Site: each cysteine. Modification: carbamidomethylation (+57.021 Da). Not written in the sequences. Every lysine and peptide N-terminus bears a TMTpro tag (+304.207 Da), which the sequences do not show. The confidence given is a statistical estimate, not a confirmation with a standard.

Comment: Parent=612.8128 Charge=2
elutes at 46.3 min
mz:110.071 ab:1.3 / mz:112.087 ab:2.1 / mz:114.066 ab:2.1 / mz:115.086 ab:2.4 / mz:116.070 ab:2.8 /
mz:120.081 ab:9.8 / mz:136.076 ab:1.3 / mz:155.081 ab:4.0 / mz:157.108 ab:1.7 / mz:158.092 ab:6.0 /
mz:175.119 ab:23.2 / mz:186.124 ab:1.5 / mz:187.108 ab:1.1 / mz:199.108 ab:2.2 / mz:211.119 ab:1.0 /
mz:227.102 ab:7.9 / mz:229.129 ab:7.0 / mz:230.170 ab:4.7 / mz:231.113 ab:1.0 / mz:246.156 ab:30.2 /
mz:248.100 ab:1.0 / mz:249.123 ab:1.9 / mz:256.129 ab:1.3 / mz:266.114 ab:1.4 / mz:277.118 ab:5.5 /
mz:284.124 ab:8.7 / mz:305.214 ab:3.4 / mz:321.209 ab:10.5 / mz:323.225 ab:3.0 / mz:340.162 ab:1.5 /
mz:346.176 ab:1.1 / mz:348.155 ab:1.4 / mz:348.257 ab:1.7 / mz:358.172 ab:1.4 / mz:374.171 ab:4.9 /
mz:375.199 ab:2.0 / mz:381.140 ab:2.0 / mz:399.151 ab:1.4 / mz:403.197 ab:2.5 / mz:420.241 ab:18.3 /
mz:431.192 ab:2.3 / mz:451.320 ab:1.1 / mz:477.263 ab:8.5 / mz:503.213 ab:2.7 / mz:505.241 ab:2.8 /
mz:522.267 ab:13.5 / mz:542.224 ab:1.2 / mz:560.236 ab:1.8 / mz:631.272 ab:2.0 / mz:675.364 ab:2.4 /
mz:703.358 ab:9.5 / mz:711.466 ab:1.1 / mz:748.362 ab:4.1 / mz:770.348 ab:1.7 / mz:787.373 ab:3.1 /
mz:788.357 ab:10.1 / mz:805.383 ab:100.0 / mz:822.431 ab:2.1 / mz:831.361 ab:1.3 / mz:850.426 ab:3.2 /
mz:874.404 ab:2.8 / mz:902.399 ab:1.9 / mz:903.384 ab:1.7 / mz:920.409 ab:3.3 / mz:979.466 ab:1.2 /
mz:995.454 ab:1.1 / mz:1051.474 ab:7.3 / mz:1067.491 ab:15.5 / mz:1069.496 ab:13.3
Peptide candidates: {"N[+0.9840]GPEFEAR": "confident"}
Mods: deamidation on N1
Formula: C47[13C]7H82N12[15N]2O18
Theoretical neutral mass: 1223.6107 Da
Precursor error: +0.3 ppm
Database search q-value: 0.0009
Peaks accounted for: y7 = 805.383; y2 = 246.156; y1 = 175.119; b1 = 420.241; y4 = 522.267; y7-17 = 788.357; Imm-F = 120.081; b4 = 703.358; int. GPE = 284.124; b2 = 477.263; int. PE = 227.102; y2-17 = 229.129; y1-17 = 158.092; int. EF = 277.118; int. PEF = 374.171; y6 = 748.362; int. GP = 155.081; intact tag = 305.214; b5 = 850.426; y7-18 = 787.373; y4-17 = 505.241; int. PEFE = 503.213; y7^2 = 403.197; a4 = 675.364; int. GPEF = 431.192; int. PE-28 = 199.108; Imm-R-17 = 112.087; a5 = 822.431; y3 = 375.199; int. EF-28 = 249.123; y1-18 = 157.108; y3-17 = 358.172; int. GPE-18 = 266.114; int. FEA = 348.155; b6 = 979.466

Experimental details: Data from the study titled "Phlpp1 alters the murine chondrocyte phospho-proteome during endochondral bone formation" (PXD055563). organism=Mus musculus. Sample conditions: material: chondrocytes; extract: total protein (unenriched); fraction: 08. Enzymatic digestion was performed using trypsin. Instrument of acquisition: Orbitrap Fusion Lumos.